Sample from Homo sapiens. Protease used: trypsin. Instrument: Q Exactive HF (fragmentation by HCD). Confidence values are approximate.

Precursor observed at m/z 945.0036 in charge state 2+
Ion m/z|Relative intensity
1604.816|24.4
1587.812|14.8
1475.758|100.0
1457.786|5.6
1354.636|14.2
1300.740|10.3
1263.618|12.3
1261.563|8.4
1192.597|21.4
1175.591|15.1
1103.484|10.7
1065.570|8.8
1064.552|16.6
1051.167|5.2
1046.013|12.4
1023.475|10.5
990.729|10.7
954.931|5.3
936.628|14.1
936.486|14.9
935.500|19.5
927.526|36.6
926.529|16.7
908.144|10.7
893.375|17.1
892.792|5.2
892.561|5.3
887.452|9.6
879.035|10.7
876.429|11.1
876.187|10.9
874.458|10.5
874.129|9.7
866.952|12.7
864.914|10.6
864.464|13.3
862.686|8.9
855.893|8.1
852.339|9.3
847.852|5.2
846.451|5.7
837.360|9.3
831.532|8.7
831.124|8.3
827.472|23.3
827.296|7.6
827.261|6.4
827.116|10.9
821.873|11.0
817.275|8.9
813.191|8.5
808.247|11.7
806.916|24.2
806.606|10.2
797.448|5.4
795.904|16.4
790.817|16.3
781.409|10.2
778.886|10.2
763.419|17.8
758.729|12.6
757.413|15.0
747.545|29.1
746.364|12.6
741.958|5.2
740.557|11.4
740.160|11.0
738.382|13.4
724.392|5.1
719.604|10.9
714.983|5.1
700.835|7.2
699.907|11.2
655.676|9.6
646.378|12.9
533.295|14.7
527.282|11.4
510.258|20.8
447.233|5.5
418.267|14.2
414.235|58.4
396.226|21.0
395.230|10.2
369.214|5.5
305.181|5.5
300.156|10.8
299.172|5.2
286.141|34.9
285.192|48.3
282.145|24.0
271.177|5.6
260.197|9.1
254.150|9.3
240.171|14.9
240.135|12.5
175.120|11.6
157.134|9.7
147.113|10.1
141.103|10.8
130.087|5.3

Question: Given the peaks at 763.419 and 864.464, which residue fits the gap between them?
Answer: Gap of 101.045 observed, consistent with residue mass 101.048 for threonine (T).

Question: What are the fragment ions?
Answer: 147.113 y1, 260.197 y2, 763.419 y7, 864.464 y8, 935.500 y9, 1064.552 y10, 1192.597 y11, 1475.758 y14, 738.382 y14 2+, 1604.816 y15, 866.952 y16 2+, 285.192 b2, 414.235 b3, 130.087 y1-NH3, 846.451 y8-H2O, 1175.591 y11-NH3, 396.226 b3-H2O, 936.486 prec-NH3 2+

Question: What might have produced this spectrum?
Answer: [Carbamidomethyl]-VKEPSVQEATSTSDILK
Conf.: 85%
Could also be: none

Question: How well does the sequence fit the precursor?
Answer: Against the calculated m/z of 944.9967, the error is +7.3 ppm.

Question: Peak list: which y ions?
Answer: y1, y2, y7, y8, y9, y10, y11, y14, y15 and y16.